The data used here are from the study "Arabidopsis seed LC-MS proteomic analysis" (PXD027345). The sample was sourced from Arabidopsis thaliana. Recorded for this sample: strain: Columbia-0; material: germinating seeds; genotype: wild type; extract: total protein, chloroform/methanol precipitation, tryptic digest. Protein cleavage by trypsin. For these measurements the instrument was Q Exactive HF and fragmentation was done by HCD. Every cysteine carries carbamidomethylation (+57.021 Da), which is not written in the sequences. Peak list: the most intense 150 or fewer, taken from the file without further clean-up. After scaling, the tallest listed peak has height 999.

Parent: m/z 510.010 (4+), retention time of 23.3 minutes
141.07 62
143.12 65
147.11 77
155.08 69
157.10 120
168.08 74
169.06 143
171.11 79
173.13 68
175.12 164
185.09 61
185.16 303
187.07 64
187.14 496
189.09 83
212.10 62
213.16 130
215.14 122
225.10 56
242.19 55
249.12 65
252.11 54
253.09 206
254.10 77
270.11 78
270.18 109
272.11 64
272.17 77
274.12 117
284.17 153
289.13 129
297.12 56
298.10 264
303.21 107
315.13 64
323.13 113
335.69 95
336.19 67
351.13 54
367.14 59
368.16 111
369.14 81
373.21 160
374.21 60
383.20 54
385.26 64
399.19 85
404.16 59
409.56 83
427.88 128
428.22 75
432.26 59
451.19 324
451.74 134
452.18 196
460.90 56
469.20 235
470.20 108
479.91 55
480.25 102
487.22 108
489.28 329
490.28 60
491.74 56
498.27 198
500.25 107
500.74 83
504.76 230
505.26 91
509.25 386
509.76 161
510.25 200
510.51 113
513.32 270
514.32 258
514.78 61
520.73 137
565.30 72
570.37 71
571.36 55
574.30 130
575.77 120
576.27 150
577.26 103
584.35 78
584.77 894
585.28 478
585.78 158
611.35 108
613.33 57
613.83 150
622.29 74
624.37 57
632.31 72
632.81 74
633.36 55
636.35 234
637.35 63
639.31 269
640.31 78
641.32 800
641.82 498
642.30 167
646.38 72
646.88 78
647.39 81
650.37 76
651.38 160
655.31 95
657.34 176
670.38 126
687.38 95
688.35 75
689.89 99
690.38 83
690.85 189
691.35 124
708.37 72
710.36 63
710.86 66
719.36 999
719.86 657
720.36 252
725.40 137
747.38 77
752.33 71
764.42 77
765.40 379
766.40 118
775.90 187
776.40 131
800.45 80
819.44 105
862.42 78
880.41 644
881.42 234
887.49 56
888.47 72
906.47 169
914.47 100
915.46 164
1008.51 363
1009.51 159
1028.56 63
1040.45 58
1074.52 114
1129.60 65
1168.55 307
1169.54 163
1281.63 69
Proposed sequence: QGEATLGVICKDEFGERK
Match confidence: 99%
PTMs: only the fixed ones | Share of listed intensity explained: 59% | Bonds covered: 14 of 17 | Measured neutral mass: 2036.011 Da
Annotation:
147.11: y1
303.21: y2
432.26: y3
489.28: y4
636.35: y5
765.40: y6
383.20: y6^2
880.41: y7
1008.51: y8
504.76: y8^2
1168.55: y9
584.77: y9^2
1281.63: y10
641.32: y10^2
427.88: y10^3
690.85: y11^2
460.90: y11^3
719.36: y12^2
479.91: y12^3
775.90: y13^2
315.13: b3
487.22: b5
747.38: y6-18
575.77: y9-18^2
576.27: y9-17^2
632.31: y10-18^2
710.36: y12-18^2
168.08: b2-18
169.06: b2-17
297.12: b3-18
298.10: b3-17
368.16: b4-18
369.14: b4-17
469.20: b5-18
639.31: b7-18
143.12: int(LG-28)
157.10: int(GV)
171.11: int(LG)
185.16: int(VI-28)
187.07: int(GE)
187.14: int(TL-28)
213.16: int(VI)
215.14: int(TL)
270.18: int(LGV)
274.12: int(IC)
289.13: int(CK)
404.16: int(CKD)
428.22: y10^3 M+1
490.28: y4 M+1
505.26: y8^2 M+1
585.28: y9^2 M+1
585.78: y9^2 M+2
632.81: y10-18^2 M+1
637.35: y5 M+1
640.31: b7-18 M+1
641.82: y10^2 M+1
691.35: y11^2 M+1
710.86: y12-18^2 M+1
719.86: y12^2 M+1
720.36: y12^2 M+2
766.40: y6 M+1
776.40: y13^2 M+1
881.42: y7 M+1
1009.51: y8 M+1
1169.54: y9 M+1